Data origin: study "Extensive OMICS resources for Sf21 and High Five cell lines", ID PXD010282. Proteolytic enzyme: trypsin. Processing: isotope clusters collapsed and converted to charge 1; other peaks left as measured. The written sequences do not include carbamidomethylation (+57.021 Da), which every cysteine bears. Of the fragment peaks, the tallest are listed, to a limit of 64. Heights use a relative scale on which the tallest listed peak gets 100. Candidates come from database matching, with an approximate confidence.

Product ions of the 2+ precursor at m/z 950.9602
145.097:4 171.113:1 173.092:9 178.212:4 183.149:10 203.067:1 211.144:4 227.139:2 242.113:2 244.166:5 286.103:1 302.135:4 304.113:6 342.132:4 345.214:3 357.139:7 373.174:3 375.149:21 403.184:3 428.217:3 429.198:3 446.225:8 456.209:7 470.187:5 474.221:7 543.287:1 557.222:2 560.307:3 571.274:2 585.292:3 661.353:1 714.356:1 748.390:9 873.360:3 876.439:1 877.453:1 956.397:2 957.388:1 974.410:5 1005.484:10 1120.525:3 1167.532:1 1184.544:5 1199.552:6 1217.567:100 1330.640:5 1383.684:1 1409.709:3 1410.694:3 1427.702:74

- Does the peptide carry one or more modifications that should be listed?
  No modification to report.

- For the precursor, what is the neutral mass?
  1899.906 Da, i.e. (m/z − 1.00728) × 2.

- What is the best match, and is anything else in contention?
  1) ATSDVPIPDEQSTSQTPK (99%)

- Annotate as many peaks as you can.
  a2 at 145.097 | b2 at 173.092 | internal-PI-CO at 183.149 | internal-SD at 203.067 | internal-PI at 211.144 | y2-NH3 at 227.139 | b3-H2O at 242.113 | y2 at 244.166 | internal-TSD-H2O at 286.103 | internal-SDV at 302.135 | internal-TSD at 304.113 | internal-PDE at 342.132 | y3 at 345.214 | b4-H2O at 357.139 | b4 at 375.149 | internal-TSDV at 403.184 | a5 at 446.225 | b5-H2O at 456.209 | internal-PDEQ at 470.187 | b5 at 474.221 | internal-PDEQS at 557.222 | y5 at 560.307 | b6 at 571.274 | y6 at 661.353 | y13²⁺ at 714.356 | y7 at 748.390 | y8 at 876.439 | y9 at 1005.484 | y10 at 1120.525 | y11-H2O at 1199.552 | y11 at 1217.567 | y12 at 1330.640 | y13-H2O at 1409.709 | y13-NH3 at 1410.694 | y13 at 1427.702

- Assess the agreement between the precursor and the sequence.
  Calculated m/z 950.9604 implies an error of -0.2 ppm.